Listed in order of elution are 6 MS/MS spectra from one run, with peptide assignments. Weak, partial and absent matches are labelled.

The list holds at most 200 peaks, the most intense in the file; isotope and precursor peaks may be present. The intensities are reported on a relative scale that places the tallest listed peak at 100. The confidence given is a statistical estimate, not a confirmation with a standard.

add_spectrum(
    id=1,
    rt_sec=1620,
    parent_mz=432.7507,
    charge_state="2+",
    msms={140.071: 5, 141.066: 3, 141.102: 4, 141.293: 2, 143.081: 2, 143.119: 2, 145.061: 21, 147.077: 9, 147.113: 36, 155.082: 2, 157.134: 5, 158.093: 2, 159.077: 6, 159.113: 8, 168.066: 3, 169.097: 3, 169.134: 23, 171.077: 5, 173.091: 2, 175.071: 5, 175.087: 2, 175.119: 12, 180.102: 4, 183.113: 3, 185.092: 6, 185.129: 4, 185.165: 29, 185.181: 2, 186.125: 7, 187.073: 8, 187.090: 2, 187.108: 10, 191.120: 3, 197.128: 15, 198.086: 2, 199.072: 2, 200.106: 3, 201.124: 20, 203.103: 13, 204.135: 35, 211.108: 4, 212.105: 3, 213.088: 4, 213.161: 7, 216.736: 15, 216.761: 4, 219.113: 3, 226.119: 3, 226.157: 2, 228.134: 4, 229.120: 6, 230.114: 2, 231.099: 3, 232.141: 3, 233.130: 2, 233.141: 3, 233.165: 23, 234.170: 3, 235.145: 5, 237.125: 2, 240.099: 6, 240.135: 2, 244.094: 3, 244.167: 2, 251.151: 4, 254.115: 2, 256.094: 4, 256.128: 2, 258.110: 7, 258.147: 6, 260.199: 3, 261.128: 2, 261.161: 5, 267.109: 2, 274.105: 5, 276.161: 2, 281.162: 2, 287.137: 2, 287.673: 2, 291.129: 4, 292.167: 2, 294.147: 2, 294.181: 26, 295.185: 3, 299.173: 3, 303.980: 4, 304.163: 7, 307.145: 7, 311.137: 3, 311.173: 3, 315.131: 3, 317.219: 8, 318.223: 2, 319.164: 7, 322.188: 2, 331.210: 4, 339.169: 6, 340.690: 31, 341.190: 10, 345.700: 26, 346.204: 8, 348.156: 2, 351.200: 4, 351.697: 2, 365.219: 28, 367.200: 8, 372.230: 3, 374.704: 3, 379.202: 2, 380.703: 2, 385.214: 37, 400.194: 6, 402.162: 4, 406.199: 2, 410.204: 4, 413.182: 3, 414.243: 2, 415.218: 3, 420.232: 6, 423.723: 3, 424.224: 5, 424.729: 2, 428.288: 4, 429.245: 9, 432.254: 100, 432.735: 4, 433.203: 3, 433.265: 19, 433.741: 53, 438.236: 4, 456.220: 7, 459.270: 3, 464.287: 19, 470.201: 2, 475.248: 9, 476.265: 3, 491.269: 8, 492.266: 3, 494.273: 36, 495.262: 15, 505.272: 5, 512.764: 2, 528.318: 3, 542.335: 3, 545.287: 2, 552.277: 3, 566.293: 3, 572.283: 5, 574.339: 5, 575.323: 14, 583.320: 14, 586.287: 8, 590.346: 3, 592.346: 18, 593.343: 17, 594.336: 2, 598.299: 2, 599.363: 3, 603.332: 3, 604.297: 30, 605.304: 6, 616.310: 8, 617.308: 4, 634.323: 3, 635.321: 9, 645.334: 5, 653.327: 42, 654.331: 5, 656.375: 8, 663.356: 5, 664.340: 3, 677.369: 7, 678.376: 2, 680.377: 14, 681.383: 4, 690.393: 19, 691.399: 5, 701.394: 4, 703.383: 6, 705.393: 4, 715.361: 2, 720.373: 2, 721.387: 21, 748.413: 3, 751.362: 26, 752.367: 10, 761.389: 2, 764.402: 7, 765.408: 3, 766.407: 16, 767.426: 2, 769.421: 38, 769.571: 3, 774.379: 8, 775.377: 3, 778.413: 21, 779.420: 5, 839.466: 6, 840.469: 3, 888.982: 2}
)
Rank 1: AIGKGSFGK
Probability: 85%
Elemental formula: C39H65N11O11; Calculated mass: 863.4865 Da; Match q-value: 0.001
Explained peaks: 147.113 y1, 204.135 y2, 351.200 y3, 438.236 y4, 495.262 y5, 680.377 y7, 340.690 y7^2, 185.129 b2, 186.125 y2-H2O, 187.108 y2-NH3, 211.108 y4-NH3^2, 157.134 a2, 341.190 y7^2+i, 681.383 y7+i
Likely also present: SGEQVAFK (2+, m/z 433.22): 145.061 b2, 274.105 b3, 294.181 y2, 365.219 y3, 402.162 b4, 464.287 y4, 592.346 y5, 721.387 y6, 778.413 y7

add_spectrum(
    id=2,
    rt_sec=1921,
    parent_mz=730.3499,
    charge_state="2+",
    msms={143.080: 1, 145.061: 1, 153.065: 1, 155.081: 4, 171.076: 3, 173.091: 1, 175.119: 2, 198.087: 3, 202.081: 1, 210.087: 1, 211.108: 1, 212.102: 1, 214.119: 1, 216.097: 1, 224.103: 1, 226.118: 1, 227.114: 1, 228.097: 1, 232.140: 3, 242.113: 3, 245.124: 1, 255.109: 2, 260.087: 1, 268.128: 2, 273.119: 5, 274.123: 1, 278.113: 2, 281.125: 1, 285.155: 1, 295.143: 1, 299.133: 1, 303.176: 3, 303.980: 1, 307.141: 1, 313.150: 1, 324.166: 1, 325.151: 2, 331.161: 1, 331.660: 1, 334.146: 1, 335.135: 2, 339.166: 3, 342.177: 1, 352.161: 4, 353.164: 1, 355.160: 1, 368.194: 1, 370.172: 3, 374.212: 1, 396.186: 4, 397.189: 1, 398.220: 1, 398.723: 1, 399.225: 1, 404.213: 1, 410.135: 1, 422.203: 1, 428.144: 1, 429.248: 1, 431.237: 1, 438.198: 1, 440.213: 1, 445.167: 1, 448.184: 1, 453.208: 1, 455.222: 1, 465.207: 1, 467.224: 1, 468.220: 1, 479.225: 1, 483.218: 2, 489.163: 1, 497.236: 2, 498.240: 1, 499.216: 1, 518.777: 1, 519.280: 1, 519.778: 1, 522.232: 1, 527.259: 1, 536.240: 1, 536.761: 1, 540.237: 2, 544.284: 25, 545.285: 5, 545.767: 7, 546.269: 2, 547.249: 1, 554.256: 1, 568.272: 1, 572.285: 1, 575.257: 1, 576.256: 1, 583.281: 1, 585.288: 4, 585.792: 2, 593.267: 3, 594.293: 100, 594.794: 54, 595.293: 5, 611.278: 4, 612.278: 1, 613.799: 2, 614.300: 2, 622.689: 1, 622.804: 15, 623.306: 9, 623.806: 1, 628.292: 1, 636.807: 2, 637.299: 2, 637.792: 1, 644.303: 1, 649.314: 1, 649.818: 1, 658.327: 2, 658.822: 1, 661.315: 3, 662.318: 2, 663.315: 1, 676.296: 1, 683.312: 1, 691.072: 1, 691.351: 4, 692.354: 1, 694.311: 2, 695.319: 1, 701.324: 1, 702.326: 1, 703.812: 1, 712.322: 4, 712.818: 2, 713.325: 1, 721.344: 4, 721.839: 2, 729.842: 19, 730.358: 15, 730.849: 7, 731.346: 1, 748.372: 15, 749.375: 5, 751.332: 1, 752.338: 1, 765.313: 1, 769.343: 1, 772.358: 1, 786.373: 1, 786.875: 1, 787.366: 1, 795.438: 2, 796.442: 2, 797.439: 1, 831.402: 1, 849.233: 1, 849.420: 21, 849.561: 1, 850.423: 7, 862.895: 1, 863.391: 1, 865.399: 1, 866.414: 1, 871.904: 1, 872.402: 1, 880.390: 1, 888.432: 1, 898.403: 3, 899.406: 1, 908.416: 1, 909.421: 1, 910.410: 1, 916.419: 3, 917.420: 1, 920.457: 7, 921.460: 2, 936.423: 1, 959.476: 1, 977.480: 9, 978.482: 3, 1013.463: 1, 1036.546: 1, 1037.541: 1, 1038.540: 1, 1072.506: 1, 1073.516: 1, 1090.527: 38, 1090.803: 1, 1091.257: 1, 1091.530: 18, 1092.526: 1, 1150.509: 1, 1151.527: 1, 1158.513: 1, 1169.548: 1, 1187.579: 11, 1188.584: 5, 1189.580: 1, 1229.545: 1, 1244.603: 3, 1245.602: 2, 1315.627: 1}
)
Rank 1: not identified

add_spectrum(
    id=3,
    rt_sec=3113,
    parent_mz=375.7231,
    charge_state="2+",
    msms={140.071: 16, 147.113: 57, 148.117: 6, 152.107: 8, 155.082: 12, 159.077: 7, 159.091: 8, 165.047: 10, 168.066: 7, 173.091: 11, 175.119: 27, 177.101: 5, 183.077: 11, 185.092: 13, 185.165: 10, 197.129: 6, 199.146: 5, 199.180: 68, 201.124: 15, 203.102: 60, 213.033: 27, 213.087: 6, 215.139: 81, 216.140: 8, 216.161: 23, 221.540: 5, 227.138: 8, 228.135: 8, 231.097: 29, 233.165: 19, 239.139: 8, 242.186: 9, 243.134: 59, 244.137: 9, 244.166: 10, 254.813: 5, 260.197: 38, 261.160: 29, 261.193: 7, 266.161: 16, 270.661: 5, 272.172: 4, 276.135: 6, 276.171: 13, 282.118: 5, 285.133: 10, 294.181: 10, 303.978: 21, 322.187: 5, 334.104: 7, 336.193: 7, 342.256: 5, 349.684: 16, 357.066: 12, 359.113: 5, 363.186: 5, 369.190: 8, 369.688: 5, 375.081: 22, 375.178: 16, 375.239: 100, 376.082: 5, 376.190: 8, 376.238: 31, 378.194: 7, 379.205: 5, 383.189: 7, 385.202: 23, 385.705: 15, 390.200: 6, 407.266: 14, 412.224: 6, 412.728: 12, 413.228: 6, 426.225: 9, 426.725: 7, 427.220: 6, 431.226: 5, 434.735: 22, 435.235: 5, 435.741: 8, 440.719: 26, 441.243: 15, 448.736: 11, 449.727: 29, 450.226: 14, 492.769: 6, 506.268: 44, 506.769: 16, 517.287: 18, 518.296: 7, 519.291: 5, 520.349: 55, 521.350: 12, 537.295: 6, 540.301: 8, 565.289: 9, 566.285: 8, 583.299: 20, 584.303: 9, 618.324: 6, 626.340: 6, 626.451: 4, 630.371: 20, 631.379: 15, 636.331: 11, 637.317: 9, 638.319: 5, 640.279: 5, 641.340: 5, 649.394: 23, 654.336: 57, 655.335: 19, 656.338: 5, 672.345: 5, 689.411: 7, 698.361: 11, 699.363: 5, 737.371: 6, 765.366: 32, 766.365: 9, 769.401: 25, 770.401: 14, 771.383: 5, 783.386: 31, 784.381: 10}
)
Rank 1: unknown

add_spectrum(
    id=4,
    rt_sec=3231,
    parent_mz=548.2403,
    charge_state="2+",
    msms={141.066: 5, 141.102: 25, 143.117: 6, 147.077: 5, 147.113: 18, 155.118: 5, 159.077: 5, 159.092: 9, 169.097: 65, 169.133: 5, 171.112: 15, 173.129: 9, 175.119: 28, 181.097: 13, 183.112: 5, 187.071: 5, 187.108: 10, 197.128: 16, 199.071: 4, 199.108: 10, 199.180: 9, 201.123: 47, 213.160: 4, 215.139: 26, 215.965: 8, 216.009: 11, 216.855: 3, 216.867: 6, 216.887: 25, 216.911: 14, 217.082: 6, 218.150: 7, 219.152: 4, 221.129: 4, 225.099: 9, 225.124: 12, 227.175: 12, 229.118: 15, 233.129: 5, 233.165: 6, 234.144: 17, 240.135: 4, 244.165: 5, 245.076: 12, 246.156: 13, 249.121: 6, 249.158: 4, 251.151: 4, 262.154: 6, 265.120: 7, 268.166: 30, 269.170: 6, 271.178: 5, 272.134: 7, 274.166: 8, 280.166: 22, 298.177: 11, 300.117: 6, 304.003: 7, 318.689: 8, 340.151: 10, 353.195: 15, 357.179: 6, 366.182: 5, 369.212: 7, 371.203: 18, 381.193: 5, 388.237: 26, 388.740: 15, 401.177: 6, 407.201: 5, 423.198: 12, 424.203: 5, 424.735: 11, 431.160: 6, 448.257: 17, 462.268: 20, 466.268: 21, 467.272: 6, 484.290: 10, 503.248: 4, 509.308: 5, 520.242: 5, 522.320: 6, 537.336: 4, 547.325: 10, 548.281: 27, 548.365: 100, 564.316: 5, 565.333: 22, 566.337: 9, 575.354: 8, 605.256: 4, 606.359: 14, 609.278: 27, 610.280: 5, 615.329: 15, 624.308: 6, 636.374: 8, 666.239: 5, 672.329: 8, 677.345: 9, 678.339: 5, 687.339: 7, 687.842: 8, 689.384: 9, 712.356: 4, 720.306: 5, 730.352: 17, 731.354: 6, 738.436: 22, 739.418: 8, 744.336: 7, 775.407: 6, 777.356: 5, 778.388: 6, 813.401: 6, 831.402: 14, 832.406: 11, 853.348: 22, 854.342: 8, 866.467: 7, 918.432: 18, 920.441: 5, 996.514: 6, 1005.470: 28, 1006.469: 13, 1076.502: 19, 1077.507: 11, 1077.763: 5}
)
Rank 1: no peptide assigned

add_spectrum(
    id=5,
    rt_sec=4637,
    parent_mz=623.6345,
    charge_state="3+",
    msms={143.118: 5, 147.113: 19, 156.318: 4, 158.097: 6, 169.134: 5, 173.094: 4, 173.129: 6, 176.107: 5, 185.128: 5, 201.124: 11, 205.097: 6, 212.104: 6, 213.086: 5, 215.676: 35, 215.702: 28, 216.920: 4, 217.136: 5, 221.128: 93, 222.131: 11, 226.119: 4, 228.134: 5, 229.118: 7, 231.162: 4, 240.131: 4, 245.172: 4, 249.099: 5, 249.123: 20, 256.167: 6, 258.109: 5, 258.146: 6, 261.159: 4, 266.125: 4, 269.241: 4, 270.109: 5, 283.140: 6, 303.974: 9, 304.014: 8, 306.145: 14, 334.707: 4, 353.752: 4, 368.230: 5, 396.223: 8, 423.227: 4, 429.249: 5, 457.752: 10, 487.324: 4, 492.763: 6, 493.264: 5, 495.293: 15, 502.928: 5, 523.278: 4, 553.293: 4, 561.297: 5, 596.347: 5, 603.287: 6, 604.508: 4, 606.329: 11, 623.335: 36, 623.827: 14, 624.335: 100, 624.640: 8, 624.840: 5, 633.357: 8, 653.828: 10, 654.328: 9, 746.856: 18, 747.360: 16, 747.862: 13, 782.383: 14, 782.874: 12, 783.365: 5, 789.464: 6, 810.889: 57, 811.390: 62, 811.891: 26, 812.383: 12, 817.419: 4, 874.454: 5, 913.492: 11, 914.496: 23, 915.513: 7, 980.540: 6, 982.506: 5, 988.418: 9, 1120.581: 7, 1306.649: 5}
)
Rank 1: no peptide assigned

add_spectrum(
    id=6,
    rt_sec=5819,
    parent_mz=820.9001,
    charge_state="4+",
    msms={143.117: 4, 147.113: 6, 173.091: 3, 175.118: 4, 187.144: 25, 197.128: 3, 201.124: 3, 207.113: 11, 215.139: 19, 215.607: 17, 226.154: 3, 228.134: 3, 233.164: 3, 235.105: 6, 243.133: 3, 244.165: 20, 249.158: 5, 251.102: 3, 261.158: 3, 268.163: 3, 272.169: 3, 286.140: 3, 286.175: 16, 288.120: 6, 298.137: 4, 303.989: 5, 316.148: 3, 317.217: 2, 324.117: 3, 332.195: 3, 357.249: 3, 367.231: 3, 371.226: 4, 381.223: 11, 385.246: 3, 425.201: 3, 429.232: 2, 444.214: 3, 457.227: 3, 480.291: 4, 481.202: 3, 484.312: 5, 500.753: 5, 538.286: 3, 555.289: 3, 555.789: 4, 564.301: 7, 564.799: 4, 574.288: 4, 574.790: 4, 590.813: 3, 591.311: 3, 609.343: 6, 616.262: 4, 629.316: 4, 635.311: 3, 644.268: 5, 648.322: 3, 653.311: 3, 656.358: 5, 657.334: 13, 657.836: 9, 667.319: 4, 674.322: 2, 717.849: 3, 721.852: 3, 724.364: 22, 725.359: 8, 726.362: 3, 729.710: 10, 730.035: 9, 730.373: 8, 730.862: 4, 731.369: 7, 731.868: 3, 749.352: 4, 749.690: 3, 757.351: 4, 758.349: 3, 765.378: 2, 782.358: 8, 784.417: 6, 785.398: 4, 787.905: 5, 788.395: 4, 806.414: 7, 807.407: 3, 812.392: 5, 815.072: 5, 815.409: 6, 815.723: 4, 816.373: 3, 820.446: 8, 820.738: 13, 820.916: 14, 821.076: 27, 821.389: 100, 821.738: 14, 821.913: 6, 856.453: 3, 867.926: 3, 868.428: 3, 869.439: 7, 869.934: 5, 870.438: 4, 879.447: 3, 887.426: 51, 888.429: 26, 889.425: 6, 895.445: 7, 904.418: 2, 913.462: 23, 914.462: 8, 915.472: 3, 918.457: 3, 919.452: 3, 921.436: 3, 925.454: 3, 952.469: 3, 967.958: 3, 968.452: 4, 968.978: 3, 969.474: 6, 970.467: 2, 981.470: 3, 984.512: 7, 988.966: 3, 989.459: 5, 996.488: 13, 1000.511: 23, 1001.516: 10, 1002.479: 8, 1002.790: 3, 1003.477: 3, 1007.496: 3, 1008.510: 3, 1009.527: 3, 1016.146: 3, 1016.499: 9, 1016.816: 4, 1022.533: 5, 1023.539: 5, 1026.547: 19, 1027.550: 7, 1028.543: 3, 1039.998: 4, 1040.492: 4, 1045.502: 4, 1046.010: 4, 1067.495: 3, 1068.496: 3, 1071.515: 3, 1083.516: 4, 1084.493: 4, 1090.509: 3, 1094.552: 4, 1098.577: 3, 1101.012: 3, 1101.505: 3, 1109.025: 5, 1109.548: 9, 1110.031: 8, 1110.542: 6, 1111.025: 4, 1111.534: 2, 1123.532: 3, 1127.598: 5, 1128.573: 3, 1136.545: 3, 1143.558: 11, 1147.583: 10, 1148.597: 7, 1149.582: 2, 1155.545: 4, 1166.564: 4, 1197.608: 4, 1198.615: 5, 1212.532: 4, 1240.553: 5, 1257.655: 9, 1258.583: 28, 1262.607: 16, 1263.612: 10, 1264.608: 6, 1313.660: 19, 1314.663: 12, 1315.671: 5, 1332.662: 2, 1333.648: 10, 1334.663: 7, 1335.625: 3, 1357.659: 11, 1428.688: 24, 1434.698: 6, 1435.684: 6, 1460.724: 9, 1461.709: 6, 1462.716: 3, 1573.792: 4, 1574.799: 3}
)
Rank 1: no peptide assigned
Some peaks fit a peptide that may have been co-isolated: KIEIGDGAELTADFLYDEVHPK (3+, m/z 820.75): 147.113 y1, 244.165 y2, 371.226 b3, 381.223 y3, 480.291 y4, 484.312 b4, 656.358 b6, 724.364 y6, 784.417 b8, 887.426 y7, 913.462 b9, 1000.511 y8, 1026.547 b10, 1127.598 b11, 1147.583 y9, 1262.607 y10, 1313.660 b13, 1333.648 y11, 1434.698 y12, 1460.724 b14

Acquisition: Sample source (organism): Bos taurus. The protease used was trypsin. The peptide ions were fragmented by HCD; the mass spectrometer was Q Exactive.